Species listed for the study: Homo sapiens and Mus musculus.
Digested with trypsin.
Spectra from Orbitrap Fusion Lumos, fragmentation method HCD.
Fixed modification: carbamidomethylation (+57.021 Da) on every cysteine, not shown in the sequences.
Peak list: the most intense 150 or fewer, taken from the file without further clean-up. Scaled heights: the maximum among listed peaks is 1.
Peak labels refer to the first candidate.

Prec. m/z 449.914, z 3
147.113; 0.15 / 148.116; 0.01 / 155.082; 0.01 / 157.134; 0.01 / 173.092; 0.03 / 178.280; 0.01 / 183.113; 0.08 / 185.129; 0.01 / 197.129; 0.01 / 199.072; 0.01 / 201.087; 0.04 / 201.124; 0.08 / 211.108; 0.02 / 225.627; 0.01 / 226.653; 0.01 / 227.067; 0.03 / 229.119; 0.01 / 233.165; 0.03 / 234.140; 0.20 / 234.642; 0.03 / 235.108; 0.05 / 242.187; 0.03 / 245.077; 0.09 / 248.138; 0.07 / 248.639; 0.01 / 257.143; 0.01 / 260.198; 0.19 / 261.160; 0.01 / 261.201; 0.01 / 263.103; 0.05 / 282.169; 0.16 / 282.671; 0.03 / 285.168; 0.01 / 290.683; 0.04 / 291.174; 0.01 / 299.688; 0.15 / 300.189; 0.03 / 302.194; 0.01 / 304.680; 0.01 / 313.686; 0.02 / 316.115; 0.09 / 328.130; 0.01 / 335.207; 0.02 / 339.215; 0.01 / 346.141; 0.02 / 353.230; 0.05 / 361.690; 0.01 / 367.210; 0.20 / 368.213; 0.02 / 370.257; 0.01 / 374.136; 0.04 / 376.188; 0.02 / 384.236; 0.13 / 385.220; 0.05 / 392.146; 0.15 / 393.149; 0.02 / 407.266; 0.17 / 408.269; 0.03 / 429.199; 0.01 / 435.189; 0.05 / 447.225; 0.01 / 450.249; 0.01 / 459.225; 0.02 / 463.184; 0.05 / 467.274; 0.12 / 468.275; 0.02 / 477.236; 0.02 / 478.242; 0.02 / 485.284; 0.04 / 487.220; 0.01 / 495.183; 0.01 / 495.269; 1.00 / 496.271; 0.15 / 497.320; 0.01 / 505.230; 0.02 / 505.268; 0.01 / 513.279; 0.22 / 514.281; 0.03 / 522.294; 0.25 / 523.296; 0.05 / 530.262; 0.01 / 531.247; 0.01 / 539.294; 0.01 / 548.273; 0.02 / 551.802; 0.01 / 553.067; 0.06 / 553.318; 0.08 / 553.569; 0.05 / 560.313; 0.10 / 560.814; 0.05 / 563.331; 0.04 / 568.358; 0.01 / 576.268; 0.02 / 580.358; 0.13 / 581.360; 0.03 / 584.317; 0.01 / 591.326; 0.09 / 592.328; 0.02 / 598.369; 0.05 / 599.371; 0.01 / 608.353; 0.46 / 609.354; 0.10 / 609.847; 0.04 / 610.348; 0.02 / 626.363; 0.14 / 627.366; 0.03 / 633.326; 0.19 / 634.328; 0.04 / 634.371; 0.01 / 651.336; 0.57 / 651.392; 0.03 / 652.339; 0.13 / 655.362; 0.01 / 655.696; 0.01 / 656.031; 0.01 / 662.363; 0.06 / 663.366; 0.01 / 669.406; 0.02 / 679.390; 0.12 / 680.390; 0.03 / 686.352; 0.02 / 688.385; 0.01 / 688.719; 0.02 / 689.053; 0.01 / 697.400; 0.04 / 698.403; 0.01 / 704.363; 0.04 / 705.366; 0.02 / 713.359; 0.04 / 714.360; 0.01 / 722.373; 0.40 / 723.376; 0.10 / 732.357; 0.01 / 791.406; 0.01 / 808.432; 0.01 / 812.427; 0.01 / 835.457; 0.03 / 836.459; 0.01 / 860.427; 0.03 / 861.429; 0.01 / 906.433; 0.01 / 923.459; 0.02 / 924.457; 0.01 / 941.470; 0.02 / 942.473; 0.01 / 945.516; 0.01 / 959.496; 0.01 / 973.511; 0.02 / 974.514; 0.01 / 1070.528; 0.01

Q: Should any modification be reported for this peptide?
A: No.

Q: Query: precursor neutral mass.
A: Neutral mass = 3 × (m/z − 1.00728) = 1346.720 Da.

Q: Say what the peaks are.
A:
y1 +K	147.11
y2 +L	260.20
y3 +F	407.27
y4 +D	522.29
y5 +E	651.34
y6 +A	722.37
y6²⁺	361.69
y7 +L	835.46
y9²⁺ +RQ	560.31
y10²⁺ +V	609.85
b2 +EV	229.12
b3 +R	385.22
b4 +Q	513.28
b4²⁺	257.14
b5 +L	626.36
b5²⁺	313.69
b6 +A	697.40
b8 +ED	941.47
y2-H2O	242.19
y4-NH3	505.27
y5-H2O	633.33
y6-H2O	704.36
y9-NH3²⁺	551.80
b2-H2O	211.11
b3-H2O	367.21
b4-H2O	495.27
b4-H2O²⁺	248.14
b5-H2O	608.35
b5-H2O²⁺	304.68
b6-H2O	679.39
b7-H2O	808.43
b8-H2O	923.46
b9-H2O	1070.53
a2	201.12
a4	485.28
a5	598.37
a6	669.41
internal-LA-CO	157.13
internal-AE-CO	173.09
internal-LA	185.13
internal-AE	201.09
internal-ED-H2O	227.07
internal-FL-CO	233.17
internal-DF-CO	235.11
internal-ED	245.08
internal-FL	261.16
internal-DF	263.10
internal-RQ	285.17
internal-AED	316.12
internal-EDF-H2O	374.14
internal-DFL	376.19
internal-VRQ	384.24
internal-EDF	392.15
internal-LAED	429.20
internal-AEDF	463.18
internal-VRQL	497.32
internal-EDFL	505.23
y1+i	148.12
b4-H2O²⁺+i	248.64
y2+i	261.20
b3-H2O+i	368.21
internal-EDF+i	393.15
y3+i	408.27
b4-H2O+i	496.27
b4+i	514.28
y4+i	523.30
y9²⁺+i	560.81
a5+i	599.37
b5-H2O+i	609.35
y10²⁺+i	610.35
b5+i	627.37
y5-H2O+i	634.33
y5+i	652.34
b6-H2O+i	680.39
b6+i	698.40
y6-H2O+i	705.37
y6+i	723.38
y7+i	836.46
b8-H2O+i	924.46
b8+i	942.47

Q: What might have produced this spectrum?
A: EVRQLAEDFLK
Posterior probability: 0.99